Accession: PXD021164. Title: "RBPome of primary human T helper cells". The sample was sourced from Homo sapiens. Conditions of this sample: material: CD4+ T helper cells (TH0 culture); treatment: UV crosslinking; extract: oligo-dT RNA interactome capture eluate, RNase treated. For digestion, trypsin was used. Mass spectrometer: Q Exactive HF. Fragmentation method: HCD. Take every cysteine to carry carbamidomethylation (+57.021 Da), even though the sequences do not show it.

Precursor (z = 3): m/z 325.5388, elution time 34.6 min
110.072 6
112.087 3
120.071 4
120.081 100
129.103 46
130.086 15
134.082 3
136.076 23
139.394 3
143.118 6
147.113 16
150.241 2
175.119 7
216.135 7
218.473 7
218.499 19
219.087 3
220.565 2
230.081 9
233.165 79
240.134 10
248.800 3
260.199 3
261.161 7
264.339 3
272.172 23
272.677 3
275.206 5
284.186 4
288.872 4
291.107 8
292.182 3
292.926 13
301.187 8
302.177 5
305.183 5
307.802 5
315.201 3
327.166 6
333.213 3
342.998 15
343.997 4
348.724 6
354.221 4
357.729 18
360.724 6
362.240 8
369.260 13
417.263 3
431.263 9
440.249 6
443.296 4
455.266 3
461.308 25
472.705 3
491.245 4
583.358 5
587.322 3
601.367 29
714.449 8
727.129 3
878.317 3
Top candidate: LFIGGLNLK (0.99)
Modified residues: none; Elemental formula: C47H79N11O11; Precursor mass error: -1.5 ppm; Explained intensity: 52%; Bond coverage: 6 of 8; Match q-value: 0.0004; Protein: RNA-binding motif protein, X-linked-like-3 (RBMXL3, Q8N7X1); Position in protein: 10-18; Observed mass: 973.595 Da; Stretches of unproven order: L1-F2, G5-L6
Peaks accounted for: 120.08 imm. F; 129.10 y1-H2O; 130.09 y1-NH3; 147.11 y1; 233.17 a2; 260.20 y2; 261.16 b2; 272.68 y5 2+; 301.19 y6 2+; 357.73 y7 2+; 431.26 b4; 583.36 b6-H2O; 601.37 b6; 714.45 y7